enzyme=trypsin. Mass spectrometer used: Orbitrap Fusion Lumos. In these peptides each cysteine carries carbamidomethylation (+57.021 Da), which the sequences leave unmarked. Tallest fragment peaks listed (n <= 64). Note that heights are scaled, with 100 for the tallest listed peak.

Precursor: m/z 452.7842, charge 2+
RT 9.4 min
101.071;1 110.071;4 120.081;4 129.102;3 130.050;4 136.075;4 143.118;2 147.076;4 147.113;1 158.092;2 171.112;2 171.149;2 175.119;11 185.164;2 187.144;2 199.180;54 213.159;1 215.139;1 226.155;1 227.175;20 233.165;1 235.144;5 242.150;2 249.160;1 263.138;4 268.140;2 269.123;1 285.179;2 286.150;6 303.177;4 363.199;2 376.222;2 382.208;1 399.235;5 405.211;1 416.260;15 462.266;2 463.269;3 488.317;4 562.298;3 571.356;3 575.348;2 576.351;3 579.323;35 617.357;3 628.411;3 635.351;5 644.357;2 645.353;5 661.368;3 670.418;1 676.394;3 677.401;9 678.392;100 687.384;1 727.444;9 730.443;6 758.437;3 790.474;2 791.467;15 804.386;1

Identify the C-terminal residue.
Arginine, written R.

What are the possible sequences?
1. LIVYLQR: 99%

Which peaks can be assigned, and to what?
175.119 -> y1, 303.177 -> y2, 416.260 -> y3, 579.323 -> y4, 678.392 -> y5, 227.175 -> b2, 730.443 -> b6, 158.092 -> y1-NH3, 286.150 -> y2-NH3, 399.235 -> y3-NH3, 562.298 -> y4-NH3, 661.368 -> y5-NH3, 199.180 -> a2, 185.164 -> internal-IV-CO, 213.159 -> internal-IV, 235.144 -> internal-VY-CO, 242.150 -> internal-LQ, 263.138 -> internal-VY, 376.222 -> internal-IVY, 405.211 -> internal-YLQ, 101.071 -> imm(Q), 136.075 -> imm(Y)